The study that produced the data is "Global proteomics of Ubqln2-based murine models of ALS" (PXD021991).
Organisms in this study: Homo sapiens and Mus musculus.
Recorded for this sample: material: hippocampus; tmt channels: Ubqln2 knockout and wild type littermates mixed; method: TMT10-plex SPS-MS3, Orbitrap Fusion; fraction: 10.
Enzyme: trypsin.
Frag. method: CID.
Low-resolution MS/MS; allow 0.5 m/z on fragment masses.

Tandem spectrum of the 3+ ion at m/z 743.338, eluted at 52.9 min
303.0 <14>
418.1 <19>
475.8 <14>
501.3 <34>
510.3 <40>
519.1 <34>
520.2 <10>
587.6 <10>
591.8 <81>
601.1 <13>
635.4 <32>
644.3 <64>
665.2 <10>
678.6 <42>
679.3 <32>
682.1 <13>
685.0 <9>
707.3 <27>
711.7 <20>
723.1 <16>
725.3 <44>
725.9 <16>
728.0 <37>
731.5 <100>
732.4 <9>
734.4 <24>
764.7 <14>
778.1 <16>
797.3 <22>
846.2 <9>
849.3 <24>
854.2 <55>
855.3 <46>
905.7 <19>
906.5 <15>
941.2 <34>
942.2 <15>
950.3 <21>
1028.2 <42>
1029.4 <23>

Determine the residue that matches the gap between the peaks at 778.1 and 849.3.
Between the peaks lies a gap of 71.2, matching alanine (A), for which the residue mass is 71.0.

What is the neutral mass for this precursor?
2226.992 Da, from (m/z − 1.00728) × 3.

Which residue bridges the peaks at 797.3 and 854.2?
The separation is 56.9, consistent with glycine (G) at residue mass 57.0.

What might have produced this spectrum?
* [+229.1629]-C[+57.0215]SSTLATSYSSGDYTDQR (99%)

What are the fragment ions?
y2 at 303.0 | y3 at 418.1 | y4 at 519.1 | y4 iso1 at 520.2 | b9-H2O²⁺ at 591.8 | b9²⁺ at 601.1 | b10²⁺ at 644.3 | b11-H2O²⁺ at 678.6 | y5 at 682.1 | b12-H2O²⁺ at 707.3 | y13²⁺ at 725.9 | b13-H2O²⁺ at 764.7 | b5 at 778.1 | y6 at 797.3 | b14-H2O²⁺ at 846.2 | b6 at 849.3 | y7 at 854.2 | b15²⁺ at 905.7 | y8 at 941.2 | y8 iso1 at 942.2 | b7 at 950.3 | y9 at 1028.2

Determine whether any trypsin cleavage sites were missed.
Count: 0.

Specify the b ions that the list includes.
b5, b6, b7, b9, b10 and b15.